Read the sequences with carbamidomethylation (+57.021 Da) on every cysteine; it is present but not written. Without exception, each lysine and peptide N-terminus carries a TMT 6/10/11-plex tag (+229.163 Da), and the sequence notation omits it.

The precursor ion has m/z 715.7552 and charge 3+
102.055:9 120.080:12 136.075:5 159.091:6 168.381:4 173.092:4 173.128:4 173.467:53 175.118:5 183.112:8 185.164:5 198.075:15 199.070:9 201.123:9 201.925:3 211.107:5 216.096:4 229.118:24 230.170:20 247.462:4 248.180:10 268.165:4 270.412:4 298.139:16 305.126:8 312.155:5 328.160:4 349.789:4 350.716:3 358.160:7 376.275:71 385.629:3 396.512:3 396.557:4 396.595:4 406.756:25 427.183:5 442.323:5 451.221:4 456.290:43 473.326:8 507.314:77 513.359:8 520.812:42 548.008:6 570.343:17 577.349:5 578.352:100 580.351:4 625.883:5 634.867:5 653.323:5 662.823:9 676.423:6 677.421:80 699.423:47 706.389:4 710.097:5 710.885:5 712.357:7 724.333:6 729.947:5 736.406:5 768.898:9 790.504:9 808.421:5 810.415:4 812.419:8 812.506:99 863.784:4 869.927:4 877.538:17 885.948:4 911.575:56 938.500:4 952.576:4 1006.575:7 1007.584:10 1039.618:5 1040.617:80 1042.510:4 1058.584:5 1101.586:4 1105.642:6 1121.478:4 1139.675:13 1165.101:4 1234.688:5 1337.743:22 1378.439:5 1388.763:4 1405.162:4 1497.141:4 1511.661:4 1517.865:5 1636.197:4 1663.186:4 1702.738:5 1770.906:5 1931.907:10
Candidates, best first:
- VIAGQ(+0.98)LVEVESLVAMK (confidence 98%)
PTMs: deamidation on Q5
Calculated monoisotopic mass: 2144.2532 Da
Precursor error: -4.4 ppm
Share of listed intensity explained: 58%
Cleavages seen: 13 of 15
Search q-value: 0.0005
From protein: NADH-ubiquinone oxidoreductase 78 kDa subunit, mitochondrial (CTHT_0005960, G0RYA1)
Residues: 353-368
Precursor neutral mass: 2144.244 Da
Fragment ions: 376.275 y1, 507.314 y2, 578.352 y3, 677.421 y4, 790.504 y5, 877.538 y6, 1006.575 y7, 1105.642 y8, 1234.688 y9, 442.323 b2, 513.359 b3, 699.423 b5, 812.506 b6, 911.575 b7, 1040.617 b8, 1139.675 b9, 1337.743 b11-H2O, 173.128 int SL-CO, 183.112 int SL-H2O, 201.123 int SL, 211.107 int VE-H2O, 229.118 int VE, 358.160 int EVE, 102.055 E immonium, 230.170 intact tag

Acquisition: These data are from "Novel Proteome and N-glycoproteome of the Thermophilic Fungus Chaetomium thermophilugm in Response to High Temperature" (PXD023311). The specimen is from Thermochaetoides thermophila. Sample conditions: strain: CGMCC 3.17990; material: mycelium; medium: CCM medium; time: 3 days growth; temperature: 30, 50 and 55 °C mixed in one TMT set; fraction: 4. Enzyme: trypsin. Precursors were fragmented using HCD; instrument: Q Exactive Plus.